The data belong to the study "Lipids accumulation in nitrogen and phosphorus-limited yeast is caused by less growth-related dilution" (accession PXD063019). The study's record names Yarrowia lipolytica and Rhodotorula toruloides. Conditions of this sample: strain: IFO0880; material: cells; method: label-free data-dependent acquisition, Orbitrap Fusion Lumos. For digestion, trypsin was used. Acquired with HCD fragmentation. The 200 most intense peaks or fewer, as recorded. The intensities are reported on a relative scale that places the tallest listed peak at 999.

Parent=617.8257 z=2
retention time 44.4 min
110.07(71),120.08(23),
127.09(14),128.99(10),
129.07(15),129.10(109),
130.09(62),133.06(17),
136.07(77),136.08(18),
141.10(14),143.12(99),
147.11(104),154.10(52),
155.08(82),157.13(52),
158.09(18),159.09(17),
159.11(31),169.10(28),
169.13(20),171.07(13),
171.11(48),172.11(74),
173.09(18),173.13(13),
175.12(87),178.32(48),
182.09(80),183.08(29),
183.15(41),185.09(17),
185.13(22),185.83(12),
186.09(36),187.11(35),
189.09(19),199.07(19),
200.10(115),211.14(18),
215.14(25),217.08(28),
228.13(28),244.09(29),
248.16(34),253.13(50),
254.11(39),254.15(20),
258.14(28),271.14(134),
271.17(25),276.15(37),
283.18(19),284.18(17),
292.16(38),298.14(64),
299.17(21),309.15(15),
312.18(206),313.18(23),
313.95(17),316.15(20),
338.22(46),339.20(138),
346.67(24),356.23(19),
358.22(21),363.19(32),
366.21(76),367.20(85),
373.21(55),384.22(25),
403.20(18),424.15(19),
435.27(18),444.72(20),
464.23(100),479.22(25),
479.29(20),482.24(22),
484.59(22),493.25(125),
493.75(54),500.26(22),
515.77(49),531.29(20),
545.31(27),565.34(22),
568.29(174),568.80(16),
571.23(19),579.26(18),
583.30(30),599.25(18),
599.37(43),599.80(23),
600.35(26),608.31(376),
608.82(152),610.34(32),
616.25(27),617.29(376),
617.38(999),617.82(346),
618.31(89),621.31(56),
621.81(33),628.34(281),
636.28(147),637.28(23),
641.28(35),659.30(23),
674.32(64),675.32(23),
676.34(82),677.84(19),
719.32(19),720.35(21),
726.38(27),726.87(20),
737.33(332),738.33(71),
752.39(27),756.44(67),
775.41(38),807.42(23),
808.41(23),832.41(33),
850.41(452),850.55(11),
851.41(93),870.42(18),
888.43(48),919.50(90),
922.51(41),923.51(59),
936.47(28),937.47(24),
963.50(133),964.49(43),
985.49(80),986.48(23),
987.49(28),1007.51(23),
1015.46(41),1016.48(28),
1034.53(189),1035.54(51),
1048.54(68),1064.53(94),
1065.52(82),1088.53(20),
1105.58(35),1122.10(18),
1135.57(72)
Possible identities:
1) VSEYKPPWTK, 99%
Modified residues: none; Elemental formula: C59H87N13O16; Calculated mass: 1233.6394 Da; Error: -2.0 ppm; Share of listed intensity explained: 19%; Measured neutral mass: 1233.637 Da; Specificity: one end was not made by the enzyme; Stretches of unproven order: P7-W8
Ions assigned: 147.11 (y1), 248.16 (y2), 531.29 (y4), 628.34 (y5), 756.44 (y6), 919.50 (y7), 1048.54 (y8), 1135.57 (y9), 568.29 (y9^2), 187.11 (b2), 316.15 (b3), 479.22 (b4), 987.49 (b8), 129.10 (y1-H2O), 130.09 (y1-NH3), 610.34 (y5-H2O), 515.77 (y8-H2O^2), 169.10 (b2-H2O), 298.14 (b3-H2O), 159.11 (a2), 617.82 (prec^2), 482.24 (internal PPWT), 136.07 (Imm-Y), 159.09 (Imm-W), 568.80 (y9^2 13C)